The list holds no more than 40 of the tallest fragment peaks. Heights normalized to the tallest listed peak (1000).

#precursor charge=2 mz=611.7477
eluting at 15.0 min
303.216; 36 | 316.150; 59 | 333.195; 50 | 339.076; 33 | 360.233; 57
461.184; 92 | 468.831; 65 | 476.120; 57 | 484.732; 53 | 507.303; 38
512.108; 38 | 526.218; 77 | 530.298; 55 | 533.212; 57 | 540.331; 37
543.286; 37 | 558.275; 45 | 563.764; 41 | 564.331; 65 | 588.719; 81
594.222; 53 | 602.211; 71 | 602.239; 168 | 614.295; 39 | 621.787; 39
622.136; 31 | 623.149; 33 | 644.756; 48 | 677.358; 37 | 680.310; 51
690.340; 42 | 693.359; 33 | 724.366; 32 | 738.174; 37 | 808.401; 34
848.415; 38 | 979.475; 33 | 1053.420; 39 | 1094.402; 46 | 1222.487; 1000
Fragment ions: 303.216 is y2 +RK | 360.233 is y3 +G | 507.303 is y4 +F | 564.331 is y5 +G | 693.359 is y6 +E | 808.401 is y7 +D | 526.218 is y8^2+ +Y(+79.97) | 512.108 is b4-18 | 1222.487 is precursor
Putative peptide: GNY(+79.97)DEGFGRK, 90%
Chemical formula: C49H72N15O20P; Error: -0.6 ppm; Intensity explained: 46%; Bond coverage: 7 of 9; Measured neutral mass: 1221.481 Da; Order not fixed by the main ion series: G1-N2, R9-K10

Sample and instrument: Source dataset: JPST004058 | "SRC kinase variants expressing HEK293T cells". Sample origin: Homo sapiens. Recorded for this sample: strain: HEK293T; material: cell lysate; extract: TiO2 phosphopeptide enrichment. Proteins were subjected to digestion with trypsin.